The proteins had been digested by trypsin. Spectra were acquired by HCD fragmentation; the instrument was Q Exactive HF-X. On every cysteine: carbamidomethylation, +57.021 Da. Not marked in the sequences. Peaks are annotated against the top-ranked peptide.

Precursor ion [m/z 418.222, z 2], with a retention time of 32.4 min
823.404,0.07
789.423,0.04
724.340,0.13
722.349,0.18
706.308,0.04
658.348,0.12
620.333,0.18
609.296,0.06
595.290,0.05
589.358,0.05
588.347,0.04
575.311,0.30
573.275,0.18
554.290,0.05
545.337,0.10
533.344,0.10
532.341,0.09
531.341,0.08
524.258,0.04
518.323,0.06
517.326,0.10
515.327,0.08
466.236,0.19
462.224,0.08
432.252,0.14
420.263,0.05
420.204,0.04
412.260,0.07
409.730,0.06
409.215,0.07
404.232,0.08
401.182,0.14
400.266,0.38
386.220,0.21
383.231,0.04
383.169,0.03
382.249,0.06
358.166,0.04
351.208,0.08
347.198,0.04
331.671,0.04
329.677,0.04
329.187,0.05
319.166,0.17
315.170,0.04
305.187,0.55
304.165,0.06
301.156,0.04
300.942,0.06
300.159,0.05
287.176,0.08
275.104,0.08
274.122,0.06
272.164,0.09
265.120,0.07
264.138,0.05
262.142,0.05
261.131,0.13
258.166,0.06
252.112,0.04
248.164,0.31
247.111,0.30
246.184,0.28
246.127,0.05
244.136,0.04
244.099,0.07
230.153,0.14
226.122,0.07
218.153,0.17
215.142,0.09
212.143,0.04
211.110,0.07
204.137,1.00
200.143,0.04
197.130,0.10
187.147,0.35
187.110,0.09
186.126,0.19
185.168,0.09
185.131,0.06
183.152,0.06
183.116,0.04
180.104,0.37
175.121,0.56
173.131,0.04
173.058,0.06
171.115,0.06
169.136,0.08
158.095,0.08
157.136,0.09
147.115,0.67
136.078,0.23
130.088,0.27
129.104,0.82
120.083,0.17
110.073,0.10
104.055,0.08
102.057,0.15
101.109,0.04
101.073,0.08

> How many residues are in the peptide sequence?
7 residues.

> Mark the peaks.
147.115 (y1), 218.153 (y2), 347.198 (y3), 462.224 (y4), 575.311 (y5), 722.349 (y6), 261.131 (b2), 129.104 (y1-18), 130.088 (y1-17), 200.143 (y2-18), 329.187 (y3-18), 658.348 (y6-64), 197.130 (b2-64), 554.290 (b5-64), 386.220 (parent-64^2), 409.215 (parent-18^2), 101.109 (imm. K), 102.057 (imm. E), 104.055 (imm. M)

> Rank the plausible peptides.
1. LM[Oxidation]LDEAK | 0.98

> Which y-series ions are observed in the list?
y1, y2, y3, y4, y5 and y6.

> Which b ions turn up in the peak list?
b2.